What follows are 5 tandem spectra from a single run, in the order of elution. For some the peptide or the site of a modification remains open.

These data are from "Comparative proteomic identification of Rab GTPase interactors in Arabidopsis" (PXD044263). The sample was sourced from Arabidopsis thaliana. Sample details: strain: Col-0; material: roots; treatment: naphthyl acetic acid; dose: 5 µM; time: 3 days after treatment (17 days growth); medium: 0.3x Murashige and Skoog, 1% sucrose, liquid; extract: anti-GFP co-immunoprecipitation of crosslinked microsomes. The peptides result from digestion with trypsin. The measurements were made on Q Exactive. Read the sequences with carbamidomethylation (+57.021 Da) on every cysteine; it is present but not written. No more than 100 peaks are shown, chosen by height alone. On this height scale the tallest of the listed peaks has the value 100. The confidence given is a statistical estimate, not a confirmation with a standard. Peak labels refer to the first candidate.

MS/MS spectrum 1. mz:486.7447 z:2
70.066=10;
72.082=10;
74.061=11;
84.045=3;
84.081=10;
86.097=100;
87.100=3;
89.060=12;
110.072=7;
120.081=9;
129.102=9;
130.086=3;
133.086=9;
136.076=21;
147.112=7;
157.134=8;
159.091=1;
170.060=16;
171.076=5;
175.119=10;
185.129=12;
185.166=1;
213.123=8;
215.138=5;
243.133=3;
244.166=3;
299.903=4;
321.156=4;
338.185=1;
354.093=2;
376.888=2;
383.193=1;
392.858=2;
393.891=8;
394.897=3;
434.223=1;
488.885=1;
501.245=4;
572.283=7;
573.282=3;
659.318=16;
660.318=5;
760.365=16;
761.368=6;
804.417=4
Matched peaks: none made
Likeliest peptide: not identified

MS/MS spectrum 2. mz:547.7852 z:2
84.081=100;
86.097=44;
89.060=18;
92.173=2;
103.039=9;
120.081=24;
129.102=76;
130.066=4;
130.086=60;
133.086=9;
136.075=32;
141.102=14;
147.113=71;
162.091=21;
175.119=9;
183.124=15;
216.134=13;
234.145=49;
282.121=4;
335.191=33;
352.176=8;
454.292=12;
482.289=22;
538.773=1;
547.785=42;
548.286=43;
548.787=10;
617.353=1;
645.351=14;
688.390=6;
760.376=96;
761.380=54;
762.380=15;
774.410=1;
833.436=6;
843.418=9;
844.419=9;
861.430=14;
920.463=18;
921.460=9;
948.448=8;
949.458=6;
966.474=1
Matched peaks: none made
Likeliest peptide: no confident match

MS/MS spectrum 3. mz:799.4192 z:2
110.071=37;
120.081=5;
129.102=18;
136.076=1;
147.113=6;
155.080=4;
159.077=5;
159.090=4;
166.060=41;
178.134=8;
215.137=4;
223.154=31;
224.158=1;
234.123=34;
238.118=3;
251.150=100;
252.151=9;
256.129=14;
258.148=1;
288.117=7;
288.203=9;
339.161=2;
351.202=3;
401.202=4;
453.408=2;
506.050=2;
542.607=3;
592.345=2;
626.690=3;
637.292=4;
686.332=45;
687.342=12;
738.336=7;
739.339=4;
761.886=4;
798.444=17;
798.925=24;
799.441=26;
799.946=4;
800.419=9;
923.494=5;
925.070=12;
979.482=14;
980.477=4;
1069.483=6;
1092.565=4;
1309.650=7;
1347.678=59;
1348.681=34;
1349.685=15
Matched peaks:
| m/z | ion |
|---|---|
| 110.071 | imm(H) |
| 129.102 | y1-H2O |
| 147.113 | y1 |
| 155.080 | internal PG |
| 159.077 | internal GT |
| 223.154 | a2 |
| 224.158 | a2 isotope |
| 238.118 | internal PGT-H2O |
| 251.150 | b2 |
| 252.151 | b2 isotope |
| 256.129 | internal PGT |
| 258.148 | y2-H2O |
| 637.292 | y5 |
| 738.336 | y6 |
| 739.339 | y6 isotope |
| 979.482 | y9 |
| 980.477 | y9 isotope |
| 1092.565 | y10 |
| 1347.678 | y13 |
| 1348.681 | y13 isotope |
| 1349.685 | y13 2nd isotope |
Likeliest peptide: LHPGTIGALTTEMEK (90%)
Share of listed intensity explained: 55%
Order not shown by the fragments: L1-H2, P3-T5, G7-L9, T11-E14

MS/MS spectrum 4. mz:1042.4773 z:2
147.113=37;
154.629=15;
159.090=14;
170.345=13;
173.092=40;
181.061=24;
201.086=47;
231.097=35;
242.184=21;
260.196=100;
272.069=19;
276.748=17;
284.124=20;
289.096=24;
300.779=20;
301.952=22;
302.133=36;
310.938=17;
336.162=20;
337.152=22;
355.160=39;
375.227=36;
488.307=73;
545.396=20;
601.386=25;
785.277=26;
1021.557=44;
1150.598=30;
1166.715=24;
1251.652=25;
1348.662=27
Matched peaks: none made
Likeliest peptide: unassigned

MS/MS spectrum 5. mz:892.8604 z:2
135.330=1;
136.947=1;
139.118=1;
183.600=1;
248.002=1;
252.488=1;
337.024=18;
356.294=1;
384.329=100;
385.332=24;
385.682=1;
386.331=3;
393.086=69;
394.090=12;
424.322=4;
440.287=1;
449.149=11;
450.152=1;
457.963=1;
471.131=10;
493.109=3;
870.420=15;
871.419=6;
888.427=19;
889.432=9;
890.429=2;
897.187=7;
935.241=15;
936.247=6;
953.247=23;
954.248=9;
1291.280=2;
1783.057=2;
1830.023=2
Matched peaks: none made
Likeliest peptide: not identified